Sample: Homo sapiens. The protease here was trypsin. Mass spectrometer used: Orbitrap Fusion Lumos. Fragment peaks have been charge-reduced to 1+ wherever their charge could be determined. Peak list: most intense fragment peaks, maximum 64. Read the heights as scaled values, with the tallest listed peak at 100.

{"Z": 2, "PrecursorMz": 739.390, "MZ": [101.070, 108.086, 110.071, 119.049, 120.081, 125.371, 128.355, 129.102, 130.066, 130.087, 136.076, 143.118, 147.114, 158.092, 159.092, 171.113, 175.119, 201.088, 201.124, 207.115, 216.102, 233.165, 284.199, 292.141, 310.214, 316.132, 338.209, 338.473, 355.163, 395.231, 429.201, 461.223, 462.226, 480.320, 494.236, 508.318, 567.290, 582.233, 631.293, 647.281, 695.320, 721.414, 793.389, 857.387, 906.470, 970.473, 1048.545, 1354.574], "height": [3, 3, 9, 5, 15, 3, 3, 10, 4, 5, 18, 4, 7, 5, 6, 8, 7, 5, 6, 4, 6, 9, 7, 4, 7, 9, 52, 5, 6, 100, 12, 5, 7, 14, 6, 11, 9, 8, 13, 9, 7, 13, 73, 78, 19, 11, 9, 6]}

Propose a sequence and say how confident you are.
(pyro)-QLLGLLPEHM(ox)AEK, probability 99%

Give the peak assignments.
101.07 (imm Q) | 110.07 (imm H) | 129.10 (y1-H2O) | 130.09 (y1-NH3) | 143.12 (internal LG-CO) | 147.11 (y1) | 171.11 (internal LG) | 201.09 (internal AE) | 207.12 (b2-H2O) | 284.20 (internal LLG) | 310.21 (a3) | 338.21 (b3) | 395.23 (b4) | 429.20 (y7²⁺) | 480.32 (a5) | 494.24 (y4) | 508.32 (b5) | 567.29 (y5-CH4SO) | 631.29 (y5) | 793.39 (y7-CH4SO) | 857.39 (y7) | 906.47 (y8-CH4SO) | 970.47 (y8)

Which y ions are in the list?
y1, y4, y5, y7 and y8.

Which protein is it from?
Transmembrane protein 201 (TMEM201, Q5SNT2), residues 273 to 285.